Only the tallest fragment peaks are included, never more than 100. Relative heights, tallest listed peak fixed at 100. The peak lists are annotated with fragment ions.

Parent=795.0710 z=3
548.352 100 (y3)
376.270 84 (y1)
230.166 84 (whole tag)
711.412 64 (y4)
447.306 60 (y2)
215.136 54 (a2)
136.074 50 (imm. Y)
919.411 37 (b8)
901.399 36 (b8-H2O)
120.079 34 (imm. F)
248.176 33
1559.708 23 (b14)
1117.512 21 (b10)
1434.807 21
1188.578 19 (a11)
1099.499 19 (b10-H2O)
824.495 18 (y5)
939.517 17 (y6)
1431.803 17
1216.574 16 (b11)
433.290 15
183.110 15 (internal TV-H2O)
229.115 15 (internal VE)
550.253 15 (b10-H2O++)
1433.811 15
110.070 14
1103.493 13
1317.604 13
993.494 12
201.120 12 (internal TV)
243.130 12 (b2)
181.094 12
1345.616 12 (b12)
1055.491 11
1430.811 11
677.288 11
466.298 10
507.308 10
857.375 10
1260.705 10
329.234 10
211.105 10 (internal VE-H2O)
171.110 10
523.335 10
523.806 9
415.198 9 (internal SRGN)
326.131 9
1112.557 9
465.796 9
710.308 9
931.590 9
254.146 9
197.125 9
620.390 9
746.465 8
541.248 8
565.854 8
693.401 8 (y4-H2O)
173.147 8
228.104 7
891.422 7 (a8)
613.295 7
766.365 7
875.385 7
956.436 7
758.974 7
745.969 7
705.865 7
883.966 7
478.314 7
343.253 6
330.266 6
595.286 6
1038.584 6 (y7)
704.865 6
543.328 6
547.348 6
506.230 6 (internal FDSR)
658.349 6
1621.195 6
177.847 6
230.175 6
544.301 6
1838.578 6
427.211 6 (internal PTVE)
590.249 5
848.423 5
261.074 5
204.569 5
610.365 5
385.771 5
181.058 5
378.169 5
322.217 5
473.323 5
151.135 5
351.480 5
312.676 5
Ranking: {"EIFDSRGNPTVEVDLYTAK(+229.16)": "99%"}
Mods: a TMT 6/10/11-plex tag on K19; Share of listed intensity explained: 60%; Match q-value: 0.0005; Observed mass: 2382.191 Da; Order not shown by the fragments: E1-I2, F3-N8, P9-T10

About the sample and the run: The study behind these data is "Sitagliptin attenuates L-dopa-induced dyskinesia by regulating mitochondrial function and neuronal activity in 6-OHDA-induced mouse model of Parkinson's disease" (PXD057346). Sample species: Mus musculus. Experimental condition: run type: fraction series; material: striatum; mixed conditions: vehicle + L-dopa and sitagliptin + L-dopa; fraction: fraction 01. Proteins were cut into peptides with trypsin. Instrument and fragmentation method: Orbitrap Exploris 240, HCD.